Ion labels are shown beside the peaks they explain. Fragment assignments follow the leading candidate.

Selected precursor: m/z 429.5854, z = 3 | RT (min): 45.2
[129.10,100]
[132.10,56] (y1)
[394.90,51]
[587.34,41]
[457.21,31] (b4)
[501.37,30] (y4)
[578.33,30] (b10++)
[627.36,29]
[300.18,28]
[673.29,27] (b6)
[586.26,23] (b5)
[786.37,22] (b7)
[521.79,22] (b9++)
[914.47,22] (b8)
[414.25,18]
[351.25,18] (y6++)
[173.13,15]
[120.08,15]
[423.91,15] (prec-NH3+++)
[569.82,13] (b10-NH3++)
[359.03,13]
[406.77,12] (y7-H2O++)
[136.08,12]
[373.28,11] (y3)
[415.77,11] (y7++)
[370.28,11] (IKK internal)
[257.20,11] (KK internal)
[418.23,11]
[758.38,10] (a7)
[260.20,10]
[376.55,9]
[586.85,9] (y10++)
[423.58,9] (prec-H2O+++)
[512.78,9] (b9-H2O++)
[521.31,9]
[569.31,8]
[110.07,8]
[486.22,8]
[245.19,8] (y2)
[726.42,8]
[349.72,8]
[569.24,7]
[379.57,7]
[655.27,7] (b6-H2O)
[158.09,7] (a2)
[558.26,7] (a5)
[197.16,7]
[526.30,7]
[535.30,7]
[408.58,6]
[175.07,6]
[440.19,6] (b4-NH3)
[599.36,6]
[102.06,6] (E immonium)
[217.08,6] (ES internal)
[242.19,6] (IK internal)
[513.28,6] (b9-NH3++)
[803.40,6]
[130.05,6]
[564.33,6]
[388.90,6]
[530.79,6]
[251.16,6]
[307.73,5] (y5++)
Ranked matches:
#1 NARDESIKKLL | firm, 99%
PTMs: none; Monoisotopic mass: 1285.7354 Da; Bonds covered: 8 of 10

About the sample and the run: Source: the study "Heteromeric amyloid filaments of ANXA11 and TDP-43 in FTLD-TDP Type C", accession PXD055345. organism=Homo sapiens. The sample: material: prefrontal cortex, sarkosyl-insoluble filament extract; clinical group: FTLD-TDP type C; extract: sarkosyl-insoluble, chymotrypsin digest; fraction: 2. Enzyme used for proteolysis: chymotrypsin. Mass spectrometer Q Exactive Plus, fragmentation HCD.